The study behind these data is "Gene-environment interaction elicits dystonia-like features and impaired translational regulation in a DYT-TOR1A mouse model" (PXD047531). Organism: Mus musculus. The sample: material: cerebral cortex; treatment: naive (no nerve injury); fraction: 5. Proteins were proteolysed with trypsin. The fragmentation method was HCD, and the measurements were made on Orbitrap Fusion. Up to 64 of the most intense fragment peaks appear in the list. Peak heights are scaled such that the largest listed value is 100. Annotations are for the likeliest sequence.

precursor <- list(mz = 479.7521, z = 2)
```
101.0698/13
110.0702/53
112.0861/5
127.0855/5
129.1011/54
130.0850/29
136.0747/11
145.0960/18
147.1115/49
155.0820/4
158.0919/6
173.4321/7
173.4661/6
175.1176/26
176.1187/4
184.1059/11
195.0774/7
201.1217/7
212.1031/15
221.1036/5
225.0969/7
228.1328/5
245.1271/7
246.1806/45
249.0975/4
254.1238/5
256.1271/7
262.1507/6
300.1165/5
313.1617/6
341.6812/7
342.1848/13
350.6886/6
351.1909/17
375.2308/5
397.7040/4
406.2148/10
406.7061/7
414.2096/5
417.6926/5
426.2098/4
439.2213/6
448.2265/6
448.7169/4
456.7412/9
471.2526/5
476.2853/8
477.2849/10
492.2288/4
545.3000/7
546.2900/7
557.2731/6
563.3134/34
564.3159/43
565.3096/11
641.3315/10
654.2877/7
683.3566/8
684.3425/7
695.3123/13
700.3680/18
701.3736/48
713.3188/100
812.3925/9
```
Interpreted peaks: imm. R-NH3 at 112.09, y1-H2O at 129.10, y1-NH3 at 130.09, y1 at 147.11, y2 at 246.18, internal-PSD at 300.12, b2 at 313.16, b7++ at 406.71, b3 at 414.21, y5 at 545.30, b6-H2O at 695.31, b6 at 713.32, b7 at 812.39
Interpretation: (ac)-NRTPSDVK
Estimated confidence: strong
Elemental formula: C39H67N13O15
Monoisotopic mass: 957.4880 Da
Explained intensity: 37%